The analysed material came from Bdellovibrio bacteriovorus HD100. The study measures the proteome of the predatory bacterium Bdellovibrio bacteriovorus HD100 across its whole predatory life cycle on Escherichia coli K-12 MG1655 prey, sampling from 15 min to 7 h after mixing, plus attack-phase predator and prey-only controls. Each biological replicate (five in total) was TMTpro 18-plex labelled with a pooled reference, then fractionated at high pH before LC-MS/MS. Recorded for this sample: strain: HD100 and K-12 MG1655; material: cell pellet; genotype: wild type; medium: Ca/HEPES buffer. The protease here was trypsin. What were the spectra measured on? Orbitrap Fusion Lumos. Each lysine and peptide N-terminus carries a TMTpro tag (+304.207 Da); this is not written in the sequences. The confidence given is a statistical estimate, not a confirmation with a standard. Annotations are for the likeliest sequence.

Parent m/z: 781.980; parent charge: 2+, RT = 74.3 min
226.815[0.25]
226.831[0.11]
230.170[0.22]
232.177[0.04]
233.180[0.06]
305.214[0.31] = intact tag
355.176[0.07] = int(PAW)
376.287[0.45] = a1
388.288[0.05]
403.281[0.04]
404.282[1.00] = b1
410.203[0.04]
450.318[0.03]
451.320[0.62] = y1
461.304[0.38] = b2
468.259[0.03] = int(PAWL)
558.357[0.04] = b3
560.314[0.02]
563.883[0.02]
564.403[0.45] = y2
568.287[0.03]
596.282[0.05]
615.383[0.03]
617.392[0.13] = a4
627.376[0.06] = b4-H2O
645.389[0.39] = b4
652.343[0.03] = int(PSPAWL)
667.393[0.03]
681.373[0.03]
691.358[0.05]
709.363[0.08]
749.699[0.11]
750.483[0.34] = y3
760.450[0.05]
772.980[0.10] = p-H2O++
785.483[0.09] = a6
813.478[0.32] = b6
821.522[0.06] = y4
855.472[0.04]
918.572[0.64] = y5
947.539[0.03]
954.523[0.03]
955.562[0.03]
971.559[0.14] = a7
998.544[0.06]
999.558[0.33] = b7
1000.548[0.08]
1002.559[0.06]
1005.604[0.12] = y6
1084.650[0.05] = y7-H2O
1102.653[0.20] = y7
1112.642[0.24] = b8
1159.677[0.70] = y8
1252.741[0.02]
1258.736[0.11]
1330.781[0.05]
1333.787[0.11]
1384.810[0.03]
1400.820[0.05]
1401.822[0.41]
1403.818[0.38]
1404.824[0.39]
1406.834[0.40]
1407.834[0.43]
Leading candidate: VGPSPAWLK - very high, 99%
Calculated mass: 1561.9477 Da; From protein: Phenylalanine--tRNA ligase beta subunit (pheT, Q6MMJ1); Residues: 231-239; Protein's organism: Bdellovibrio bacteriovorus; Observed mass: 1561.945 Da; Residues the ladder does not order: none